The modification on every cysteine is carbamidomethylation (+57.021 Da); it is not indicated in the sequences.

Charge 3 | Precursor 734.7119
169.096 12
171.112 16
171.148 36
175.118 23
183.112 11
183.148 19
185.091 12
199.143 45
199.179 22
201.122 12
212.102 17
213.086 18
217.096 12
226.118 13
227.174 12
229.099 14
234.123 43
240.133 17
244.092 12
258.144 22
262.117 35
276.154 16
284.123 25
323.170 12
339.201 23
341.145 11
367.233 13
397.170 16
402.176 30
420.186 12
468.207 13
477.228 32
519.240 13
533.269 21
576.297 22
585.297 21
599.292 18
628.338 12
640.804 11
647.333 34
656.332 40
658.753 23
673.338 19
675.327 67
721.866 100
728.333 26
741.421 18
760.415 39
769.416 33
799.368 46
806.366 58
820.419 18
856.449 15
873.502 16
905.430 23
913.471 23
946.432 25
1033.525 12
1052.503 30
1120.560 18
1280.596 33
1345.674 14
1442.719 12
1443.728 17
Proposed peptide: NFSAIINPPQSCILAVGGSEK
Estimated probability: 99%
Modified residues: only the fixed ones
Elemental formula: C96H156N26O31S
Theoretical neutral mass: 2201.1151 Da
Precursor error: -0.5 ppm
Bonds covered: 13 of 20
Protein's organism: Sparus aurata
Neutral mass: 2201.114 Da
Peak labels:
- y14++, 721.866
- a2+, 234.123
- y8+, 760.415
- b2+, 262.117
- y7+, 647.333
- y5+, 477.228
- b4-H2O+, 402.176
- y6+, 576.297
- y2-H2O+, 258.144
- b5+, 533.269
- y13++, 673.338
- y11+, 1120.560
- y2+, 276.154
- y9+, 873.502
- y13+, 1345.674
- b4+, 420.186
- internal PPQ, 323.170
- b6-H2O+, 628.338
- y10+, 1033.525
Likely co-fragmented peptide: VVVSAPSPDAPMFVMGVNEEK (3+, m/z 735.03): b2+ 199.143, y4+ 519.240, y6+ 675.327, y7+ 806.366, y8+ 905.430, y9+ 1052.503, y11+ 1280.596

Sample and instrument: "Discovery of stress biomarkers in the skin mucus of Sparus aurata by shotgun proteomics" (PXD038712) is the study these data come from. The sample was prepared from Sparus aurata. Sample conditions: material: skin mucus; treatment: repeated net-handling. Cleavage enzyme: trypsin. The instrument was Q Exactive.